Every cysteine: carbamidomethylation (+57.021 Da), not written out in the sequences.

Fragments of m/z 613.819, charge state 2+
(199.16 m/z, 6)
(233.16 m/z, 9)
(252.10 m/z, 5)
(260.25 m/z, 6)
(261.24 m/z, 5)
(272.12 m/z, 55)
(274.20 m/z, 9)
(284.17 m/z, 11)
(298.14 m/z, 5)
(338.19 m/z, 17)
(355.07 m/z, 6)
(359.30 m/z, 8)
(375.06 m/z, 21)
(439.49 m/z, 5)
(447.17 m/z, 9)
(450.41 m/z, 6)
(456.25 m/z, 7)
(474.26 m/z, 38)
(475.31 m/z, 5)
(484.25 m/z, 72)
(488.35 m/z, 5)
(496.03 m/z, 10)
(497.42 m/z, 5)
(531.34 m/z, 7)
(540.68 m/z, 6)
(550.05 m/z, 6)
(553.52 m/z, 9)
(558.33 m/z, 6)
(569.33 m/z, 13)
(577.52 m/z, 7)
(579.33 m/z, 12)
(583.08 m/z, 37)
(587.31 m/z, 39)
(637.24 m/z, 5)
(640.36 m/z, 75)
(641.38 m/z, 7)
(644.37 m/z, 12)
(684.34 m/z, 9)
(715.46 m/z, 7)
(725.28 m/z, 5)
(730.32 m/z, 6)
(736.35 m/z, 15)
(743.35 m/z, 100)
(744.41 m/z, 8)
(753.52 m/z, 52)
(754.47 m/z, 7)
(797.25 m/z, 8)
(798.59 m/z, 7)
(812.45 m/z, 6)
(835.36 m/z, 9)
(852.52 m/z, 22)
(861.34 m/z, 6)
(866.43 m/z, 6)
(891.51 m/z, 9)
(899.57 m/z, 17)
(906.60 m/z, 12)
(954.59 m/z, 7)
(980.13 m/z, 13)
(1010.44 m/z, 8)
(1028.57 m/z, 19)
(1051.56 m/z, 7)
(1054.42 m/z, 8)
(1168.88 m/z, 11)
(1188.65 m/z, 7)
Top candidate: DCVVIGVPDPR
Confidence: secure, 99%
Elemental formula: C52H87N15O17S
Calculated mass: 1225.6125 Da
Intensity explained: 59%
Backbone bonds with an ion: 6 of 10
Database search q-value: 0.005
Neutral mass: 1225.623 Da
Order not fixed by the main ion series: D1-V3, P8-D9, P10-R11
Peak assignments: [(272.12, "y2"), (375.06, "b3"), (456.25, "b4-H2O"), (474.26, "b4"), (475.31, "b4 iso1"), (484.25, "y4"), (569.33, "b5-H2O"), (587.31, "b5"), (640.36, "y6"), (641.38, "y6 iso1"), (644.37, "b6"), (715.46, "a7"), (736.35, "y7-NH3"), (743.35, "b7"), (744.41, "b7 iso1"), (753.52, "y7"), (754.47, "y7 iso1"), (812.45, "a8"), (852.52, "y8")]

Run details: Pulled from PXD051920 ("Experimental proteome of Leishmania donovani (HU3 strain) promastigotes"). The biological material was derived from Leishmania donovani. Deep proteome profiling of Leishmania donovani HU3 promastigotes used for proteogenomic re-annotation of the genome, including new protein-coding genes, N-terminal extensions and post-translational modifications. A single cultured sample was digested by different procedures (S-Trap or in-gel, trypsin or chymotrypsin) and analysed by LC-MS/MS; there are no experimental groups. The protease here was trypsin. MS used: LTQ Orbitrap Velos. MS2 resolution: low (0.5 m/z tolerance).